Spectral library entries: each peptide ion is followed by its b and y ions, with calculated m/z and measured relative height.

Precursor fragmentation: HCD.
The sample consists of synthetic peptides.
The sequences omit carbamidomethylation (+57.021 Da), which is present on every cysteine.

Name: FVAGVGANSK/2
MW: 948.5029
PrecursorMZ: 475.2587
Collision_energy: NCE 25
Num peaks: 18
147.113 1 y1
234.145 1 y2
247.144 41 b2
288.161 1 y6++
316.672 1 y7++
318.181 6 b3
348.188 2 y3
352.190 2 y8++
375.203 4 b4
401.725 1 y9++
419.225 1 y4
474.271 2 b5
476.246 17 y5
531.293 1 b6
575.315 4 y6
632.336 20 y7
703.373 100 y8
802.442 4 y9

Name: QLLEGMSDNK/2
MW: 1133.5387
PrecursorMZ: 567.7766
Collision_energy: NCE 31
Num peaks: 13
147.113 19 y1
242.150 28 b2
261.156 48 y2
355.234 14 b3
376.183 11 y3
447.205 5 y8++
463.215 32 y4
594.255 13 y5
651.277 100 y6
759.371 2 b7
780.319 74 y7
893.403 89 y8
1006.487 10 y9

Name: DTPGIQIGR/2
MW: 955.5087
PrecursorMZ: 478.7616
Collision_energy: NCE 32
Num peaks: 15
175.119 4 y1
217.082 7 b2
232.140 5 y2
237.145 1 y4++
293.687 1 y5++
314.135 1 b3
345.224 9 y3
370.724 100 y7++
371.156 1 b4
421.248 1 y8++
473.283 26 y4
484.240 1 b5
586.367 13 y5
643.389 46 y6
740.441 49 y7

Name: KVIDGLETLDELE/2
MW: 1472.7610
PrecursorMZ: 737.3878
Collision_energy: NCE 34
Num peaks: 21
148.060 100 y1
228.171 6 b2
261.145 94 y2
341.255 23 b3
378.219 2 b7++
390.187 3 y3
428.742 9 b8++
456.282 29 b4
505.214 2 y4
513.303 5 b5
542.798 6 b10++
607.319 3 b11++
618.298 2 y5
626.387 29 b6
719.346 3 y6
755.430 35 b7
856.477 32 b8
969.562 25 b9
1084.589 46 b10
1213.631 59 b11
1326.715 4 b12

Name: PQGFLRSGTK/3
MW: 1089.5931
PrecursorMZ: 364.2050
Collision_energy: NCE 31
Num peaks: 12
147.113 90 y1
226.119 48 b2
248.160 14 y2
305.182 12 y3
392.214 34 y4
404.737 18 y7++
433.248 100 y8++
497.277 28 y9++
548.315 20 y5
661.399 27 y6
808.468 21 y7
865.489 36 y8

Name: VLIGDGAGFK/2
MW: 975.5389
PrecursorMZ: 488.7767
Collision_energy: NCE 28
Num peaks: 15
147.113 1 y1
213.160 45 b2
240.134 1 y5++
294.181 1 y2
326.244 2 b3
351.203 3 y3
382.701 7 y8++
383.265 1 b4
422.240 1 y4
439.243 2 y9++
479.261 9 y5
594.288 12 y6
651.310 68 y7
764.394 100 y8
877.478 11 y9